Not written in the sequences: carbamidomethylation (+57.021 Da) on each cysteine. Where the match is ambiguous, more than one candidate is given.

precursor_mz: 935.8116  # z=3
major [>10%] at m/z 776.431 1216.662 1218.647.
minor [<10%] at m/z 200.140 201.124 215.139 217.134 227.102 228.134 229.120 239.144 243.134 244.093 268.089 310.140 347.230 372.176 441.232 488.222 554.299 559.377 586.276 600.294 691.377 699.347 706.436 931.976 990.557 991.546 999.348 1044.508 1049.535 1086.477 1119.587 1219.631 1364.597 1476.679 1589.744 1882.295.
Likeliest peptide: LEELDVGSNELYNLPETIGCLVSLK (confident, 99%)
Mods: only the fixed ones
Mass error: -0.9 ppm
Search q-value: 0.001
Organism: Danio rerio
Precursor neutral mass: 2804.413 Da
Order taken from the database: L1-E2, L4-D5, G7-E10, L11-N13, T17-I18, G19-C20, L21-V22, S23-K25
Peak assignments: 347.230 = y3 | 559.377 = y5 | 776.431 = y7 | 990.557 = y9 | 1119.587 = y10 | 1216.662 = y11 | 243.134 = b2 | 372.176 = b3 | 600.294 = b5 | 699.347 = b6 | 1086.477 = b10 | 1476.679 = b13 | 1589.744 = b14 | 215.139 = a2 | 200.140 = NL-CO internal | 201.124 = SL internal | 227.102 = PE internal | 228.134 = NL internal | 244.093 = NE internal | 441.232 = LPET internal

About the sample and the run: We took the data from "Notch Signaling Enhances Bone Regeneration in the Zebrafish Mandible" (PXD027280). The specimen is from Danio rerio. Proteolysis: trypsin. Run on Q Exactive HF. Processing: isotope clusters collapsed and converted to charge 1; other peaks left as measured.